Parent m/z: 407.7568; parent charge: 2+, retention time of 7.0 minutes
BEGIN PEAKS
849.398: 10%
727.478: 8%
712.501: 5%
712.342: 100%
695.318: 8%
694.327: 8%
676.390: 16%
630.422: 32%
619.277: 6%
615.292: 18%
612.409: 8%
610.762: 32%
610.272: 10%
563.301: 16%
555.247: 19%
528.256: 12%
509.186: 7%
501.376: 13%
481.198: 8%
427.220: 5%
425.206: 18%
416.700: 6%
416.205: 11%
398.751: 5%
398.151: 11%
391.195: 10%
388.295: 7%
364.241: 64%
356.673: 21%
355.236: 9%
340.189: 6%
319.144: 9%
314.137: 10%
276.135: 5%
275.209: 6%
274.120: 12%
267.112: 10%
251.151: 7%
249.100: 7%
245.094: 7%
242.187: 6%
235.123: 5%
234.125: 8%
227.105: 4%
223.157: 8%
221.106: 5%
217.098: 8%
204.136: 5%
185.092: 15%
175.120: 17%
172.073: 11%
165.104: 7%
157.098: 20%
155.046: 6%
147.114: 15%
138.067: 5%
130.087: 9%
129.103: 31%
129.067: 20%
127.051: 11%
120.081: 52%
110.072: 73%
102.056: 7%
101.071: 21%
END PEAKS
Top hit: SPELLKK
Certainty: 0.99
Formula: C37H67N9O11; Theoretical neutral mass: 813.4960 Da; From protein: RsbT co-antagonist protein RsbRD, N-terminal domain (DEACI_0671, A0A8S0WED7); Species: Acididesulfobacillus acetoxydans; Neutral mass: 813.499 Da; Order taken from the database: none
Fragment assignments:
y1 147.114
y2 275.209
y3 388.295
y4 501.376
y5 630.422
y6 727.478
y6^2 364.241
b2 185.092
b3 314.137
b4 427.220
y1-H2O 129.103
y1-NH3 130.087
y5-H2O 612.409
y6-H2O^2 355.236
a2 157.098
prec-H2O^2 398.751
int PEL 340.189
immonium E 102.056
Likely also present: AGNFQMEHPSHSER/4 at m/z 407.43, with b2 129.067, y1 175.120, y3 391.195, y4 528.256, y5 615.292, y6 712.342, y7 849.398

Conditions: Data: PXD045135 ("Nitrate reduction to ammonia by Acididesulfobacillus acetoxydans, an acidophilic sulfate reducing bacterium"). Origin (species): Acididesulfobacillus acetoxydans. Sample details: strain: DSM 29876; material: cells; medium: anoxic basal medium with glycerol and yeast extract; time: mid-exponential phase; treatment: nitrate as electron acceptor (20 mM nitrate). Cleavage enzyme: trypsin. Instrument used: Orbitrap Exploris 480. Fragmentation used: HCD.